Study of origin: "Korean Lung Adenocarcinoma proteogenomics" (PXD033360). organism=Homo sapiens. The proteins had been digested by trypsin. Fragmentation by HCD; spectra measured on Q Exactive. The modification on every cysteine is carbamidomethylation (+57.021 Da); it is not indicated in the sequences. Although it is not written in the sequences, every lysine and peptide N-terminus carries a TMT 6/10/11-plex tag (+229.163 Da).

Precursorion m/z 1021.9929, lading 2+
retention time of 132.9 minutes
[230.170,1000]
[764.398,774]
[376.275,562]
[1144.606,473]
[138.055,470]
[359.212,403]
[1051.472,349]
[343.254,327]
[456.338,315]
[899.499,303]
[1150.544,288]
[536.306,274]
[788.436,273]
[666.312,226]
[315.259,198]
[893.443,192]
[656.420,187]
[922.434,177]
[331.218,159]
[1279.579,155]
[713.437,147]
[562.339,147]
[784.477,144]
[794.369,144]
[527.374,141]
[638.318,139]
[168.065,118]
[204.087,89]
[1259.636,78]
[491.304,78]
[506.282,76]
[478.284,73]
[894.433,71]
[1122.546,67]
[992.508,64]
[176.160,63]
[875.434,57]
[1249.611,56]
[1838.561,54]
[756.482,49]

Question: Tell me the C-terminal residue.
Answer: Lysine [K].

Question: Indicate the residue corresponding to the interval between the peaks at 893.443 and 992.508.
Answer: The gap amounts to 99.065; the matching residue is valine (V) at residue mass 99.068.

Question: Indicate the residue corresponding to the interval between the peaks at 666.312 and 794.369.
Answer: They sit 128.057 apart, and that matches glutamine (Q) (residue mass 128.059).

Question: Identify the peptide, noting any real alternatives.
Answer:
  EFCQQEVEPMCK (confidence 0.99)

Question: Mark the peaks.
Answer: 376.275 y1, 536.306 y2, 764.398 y4, 893.443 y5, 992.508 y6, 1249.611 y8, 359.212 b1, 506.282 b2, 666.312 b3, 794.369 b4, 922.434 b5, 1051.472 b6, 1150.544 b7, 1279.579 b8, 875.434 y5-H2O, 331.218 a1, 478.284 a2, 638.318 a3, 894.433 a5, 1122.546 a7, 230.170 whole tag

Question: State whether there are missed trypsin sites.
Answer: Zero.

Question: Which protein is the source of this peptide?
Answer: Ubiquitin thioesterase OTUB1 (OTUB1, Q96FW1), residues 202 to 213.

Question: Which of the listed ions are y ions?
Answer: y1, y2, y4, y5, y6 and y8.